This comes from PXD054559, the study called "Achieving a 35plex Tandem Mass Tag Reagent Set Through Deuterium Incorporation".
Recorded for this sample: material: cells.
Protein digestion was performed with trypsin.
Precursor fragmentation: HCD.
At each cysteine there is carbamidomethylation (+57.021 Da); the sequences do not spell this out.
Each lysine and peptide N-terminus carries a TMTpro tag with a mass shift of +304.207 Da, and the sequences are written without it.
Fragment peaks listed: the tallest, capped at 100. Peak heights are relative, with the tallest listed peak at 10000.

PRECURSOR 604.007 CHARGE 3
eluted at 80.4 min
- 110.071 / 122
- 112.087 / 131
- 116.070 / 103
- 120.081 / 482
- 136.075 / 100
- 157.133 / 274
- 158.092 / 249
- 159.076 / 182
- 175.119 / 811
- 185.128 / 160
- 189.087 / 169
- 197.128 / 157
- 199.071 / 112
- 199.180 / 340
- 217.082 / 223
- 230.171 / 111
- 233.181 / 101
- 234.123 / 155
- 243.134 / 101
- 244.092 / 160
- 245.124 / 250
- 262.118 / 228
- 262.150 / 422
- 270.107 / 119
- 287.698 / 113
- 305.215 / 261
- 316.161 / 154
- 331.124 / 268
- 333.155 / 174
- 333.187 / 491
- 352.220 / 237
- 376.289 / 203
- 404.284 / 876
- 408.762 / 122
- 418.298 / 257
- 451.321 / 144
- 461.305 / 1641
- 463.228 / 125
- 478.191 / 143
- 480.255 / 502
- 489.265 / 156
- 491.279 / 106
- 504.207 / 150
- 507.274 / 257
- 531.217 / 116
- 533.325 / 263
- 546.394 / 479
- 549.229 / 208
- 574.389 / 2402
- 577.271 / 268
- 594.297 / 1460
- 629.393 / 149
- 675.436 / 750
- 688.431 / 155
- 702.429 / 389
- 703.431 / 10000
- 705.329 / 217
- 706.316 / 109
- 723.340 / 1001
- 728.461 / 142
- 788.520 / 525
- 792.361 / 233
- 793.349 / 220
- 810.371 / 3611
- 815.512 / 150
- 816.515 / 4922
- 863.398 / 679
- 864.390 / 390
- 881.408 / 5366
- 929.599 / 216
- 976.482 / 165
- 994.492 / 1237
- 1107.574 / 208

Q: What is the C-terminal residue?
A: It is arginine (R).

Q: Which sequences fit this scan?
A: VGLELIASENFASR
ID confidence: 99%

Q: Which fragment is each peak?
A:
112.087 immonium R-17
120.081 immonium F
157.133 IA-28 internal
158.092 y1-17
159.076 AS internal
175.119 y1
185.128 IA internal
189.087 SE-28 internal
199.071 SE-18 internal
217.082 SE internal
234.123 NF-28 internal
243.134 LE internal
244.092 EN internal
245.124 y2-17
262.118 NF internal
262.150 y2
305.215 tag ion
316.161 y3-17
331.124 SEN internal
333.155 NFA internal
333.187 y3
376.289 a1
404.284 b1
461.305 b2
463.228 y4-17
478.191 SENF internal
480.255 y4
546.394 a3
574.389 b3
577.271 y5-17
594.297 y5
675.436 a4
703.431 b4
705.329 y6-18
706.316 y6-17
723.340 y6
788.520 a5
792.361 y7-18
793.349 y7-17
810.371 y7
816.515 b5
863.398 y8-18
864.390 y8-17
881.408 y8
929.599 b6
976.482 y9-18
994.492 y9
1107.574 y10

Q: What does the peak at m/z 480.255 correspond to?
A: For m/z 480.255, the assignment is y4: the last 4 residues (FASR), charge 1+.

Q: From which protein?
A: Serine hydroxymethyltransferase, cytosolic (SHMT1, P34896), residues 46 to 59.

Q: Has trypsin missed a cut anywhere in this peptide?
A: No site was missed.